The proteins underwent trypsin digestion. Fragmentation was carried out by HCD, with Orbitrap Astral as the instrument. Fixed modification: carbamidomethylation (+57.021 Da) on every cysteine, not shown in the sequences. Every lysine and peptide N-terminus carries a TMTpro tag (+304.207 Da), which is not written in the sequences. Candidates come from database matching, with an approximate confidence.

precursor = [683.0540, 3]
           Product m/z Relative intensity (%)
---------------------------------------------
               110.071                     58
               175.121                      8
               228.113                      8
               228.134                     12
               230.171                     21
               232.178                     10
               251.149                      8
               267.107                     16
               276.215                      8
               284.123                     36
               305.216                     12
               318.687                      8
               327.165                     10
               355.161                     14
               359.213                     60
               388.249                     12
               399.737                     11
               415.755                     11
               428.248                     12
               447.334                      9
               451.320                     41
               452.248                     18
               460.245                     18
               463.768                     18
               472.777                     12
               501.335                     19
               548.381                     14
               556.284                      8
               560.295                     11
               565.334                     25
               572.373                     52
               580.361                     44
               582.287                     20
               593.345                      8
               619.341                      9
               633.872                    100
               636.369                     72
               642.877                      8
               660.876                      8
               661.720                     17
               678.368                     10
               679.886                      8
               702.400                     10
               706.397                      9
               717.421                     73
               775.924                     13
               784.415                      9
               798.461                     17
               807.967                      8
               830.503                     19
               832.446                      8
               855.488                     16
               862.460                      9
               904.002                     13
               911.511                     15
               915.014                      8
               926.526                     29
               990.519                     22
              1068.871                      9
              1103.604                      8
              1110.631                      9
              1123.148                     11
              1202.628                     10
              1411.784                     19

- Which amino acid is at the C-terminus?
  Lysine, K.

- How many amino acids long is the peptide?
  A total of 13 residues.

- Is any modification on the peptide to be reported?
  Yes, list oxidation on M1.

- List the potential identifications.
  M(ox)LAPEGALNIHEK
Confidence: high, 99%

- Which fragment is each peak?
  m/z 110.07: Imm-H
m/z 228.13: internal LN
m/z 251.15: internal IH
m/z 267.11: internal HE
m/z 284.12: internal PEG
m/z 305.22: intact tag
m/z 355.16: internal APEG
m/z 359.21: y3^2
m/z 415.76: y4^2
m/z 451.32: y1
m/z 452.25: b1
m/z 463.77: y5-H2O^2
m/z 472.78: y5^2
m/z 501.34: b2-CH4SO
m/z 565.33: b2
m/z 572.37: b3-CH4SO
m/z 580.36: y2
m/z 582.29: internal PEGALN
m/z 593.35: y8^2
m/z 636.37: b3
m/z 661.72: precursor-CH4SO^3
m/z 706.40: y10^2
m/z 717.42: y3
m/z 798.46: y12^2
m/z 830.50: y4
m/z 855.49: b6-CH4SO
m/z 862.46: b5
m/z 926.53: y5-H2O
m/z 990.52: b7
m/z 1103.60: b8
m/z 1411.78: y10

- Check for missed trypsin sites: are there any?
  No, none.

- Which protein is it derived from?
  Phosphatidylinositol transfer protein alpha isoform (PITPNA, Q00169), residues 74 to 86.

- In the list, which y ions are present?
  y1, y2, y3, y4, y5, y8, y10 and y12.